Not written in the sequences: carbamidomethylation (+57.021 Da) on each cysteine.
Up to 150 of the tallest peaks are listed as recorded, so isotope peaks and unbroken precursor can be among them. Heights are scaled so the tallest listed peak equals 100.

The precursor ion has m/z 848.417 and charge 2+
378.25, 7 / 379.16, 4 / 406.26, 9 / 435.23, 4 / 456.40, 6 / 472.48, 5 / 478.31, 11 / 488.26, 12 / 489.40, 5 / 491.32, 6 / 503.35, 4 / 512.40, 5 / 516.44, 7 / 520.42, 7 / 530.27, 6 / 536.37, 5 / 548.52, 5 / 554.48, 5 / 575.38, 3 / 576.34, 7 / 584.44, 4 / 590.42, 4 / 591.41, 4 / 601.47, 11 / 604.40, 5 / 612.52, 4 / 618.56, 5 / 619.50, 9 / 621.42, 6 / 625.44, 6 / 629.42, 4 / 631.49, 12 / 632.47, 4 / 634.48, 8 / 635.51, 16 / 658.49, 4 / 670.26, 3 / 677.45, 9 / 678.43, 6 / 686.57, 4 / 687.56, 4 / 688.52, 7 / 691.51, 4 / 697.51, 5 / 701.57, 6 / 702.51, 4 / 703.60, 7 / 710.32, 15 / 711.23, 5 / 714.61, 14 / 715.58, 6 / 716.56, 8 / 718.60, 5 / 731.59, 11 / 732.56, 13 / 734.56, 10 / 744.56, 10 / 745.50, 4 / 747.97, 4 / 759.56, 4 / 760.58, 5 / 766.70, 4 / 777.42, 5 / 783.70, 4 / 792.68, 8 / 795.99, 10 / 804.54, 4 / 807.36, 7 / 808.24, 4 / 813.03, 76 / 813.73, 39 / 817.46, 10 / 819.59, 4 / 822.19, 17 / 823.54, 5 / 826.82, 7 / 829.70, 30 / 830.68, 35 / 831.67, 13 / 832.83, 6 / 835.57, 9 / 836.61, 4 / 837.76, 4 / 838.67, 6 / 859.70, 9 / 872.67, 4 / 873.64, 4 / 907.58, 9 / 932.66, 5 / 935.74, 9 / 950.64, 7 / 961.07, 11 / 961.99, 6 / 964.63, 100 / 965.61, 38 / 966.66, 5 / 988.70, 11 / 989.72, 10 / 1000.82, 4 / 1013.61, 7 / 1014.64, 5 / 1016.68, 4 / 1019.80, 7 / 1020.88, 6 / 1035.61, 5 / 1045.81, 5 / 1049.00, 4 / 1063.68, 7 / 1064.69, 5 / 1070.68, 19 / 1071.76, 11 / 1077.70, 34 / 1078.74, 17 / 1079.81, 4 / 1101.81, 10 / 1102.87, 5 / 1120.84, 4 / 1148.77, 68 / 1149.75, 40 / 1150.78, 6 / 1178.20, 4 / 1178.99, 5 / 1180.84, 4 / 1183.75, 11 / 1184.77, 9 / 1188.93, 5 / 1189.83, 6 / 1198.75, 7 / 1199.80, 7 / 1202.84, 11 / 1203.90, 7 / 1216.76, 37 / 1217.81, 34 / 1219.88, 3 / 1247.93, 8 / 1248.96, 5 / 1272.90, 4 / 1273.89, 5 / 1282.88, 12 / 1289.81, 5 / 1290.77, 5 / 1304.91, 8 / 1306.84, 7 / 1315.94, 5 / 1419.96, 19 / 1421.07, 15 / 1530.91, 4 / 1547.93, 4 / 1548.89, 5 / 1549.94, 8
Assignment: YIN(deam)GVAIGDDTGICVK, 95%
Elemental formula: C73H118N18O26S
Monoisotopic mass: 1694.8185 Da
Backbone bonds with an ion: 9 of 15
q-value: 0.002
Source protein: dITP/XTP pyrophosphatase (MSC_0616, Q6MT00)
Residues: 61-76
Neutral mass: 1694.819 Da
Order not fixed by the main ion series: Y1-I2, N3-V5, T11-I13, C14-V15
Interpreted peaks:
406.26  y3
677.45  y6
792.68  y7
907.58  y8
964.63  y9
1077.70  y10
1148.77  y11
1419.96  y14
548.52  b5
619.50  b6
732.56  b7
1549.94  b15
601.47  b6-H2O
714.61  b7-H2O
520.42  a5
965.61  y9 13C
1078.74  y10 13C
1149.75  y11 13C
1421.07  y14 13C

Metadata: Organisms in this study: Mycoplasmoides genitalium G37 and Mycoplasma mycoides subsp. capri str. GM12. Sample conditions: strain: JCVI-Syn3A; material: membrane-enriched cell fraction; genotype: synthetic minimal genome; medium: SP4 medium with 3 mg/mL maltose; time: stationary phase; extract: trypsin/Lys-C digest, C18 cleanup. Proteins were digested with trypsin. The mass spectrometer was LTQ Orbitrap Velos Pro. Low-resolution MS/MS; allow 0.5 m/z on fragment masses.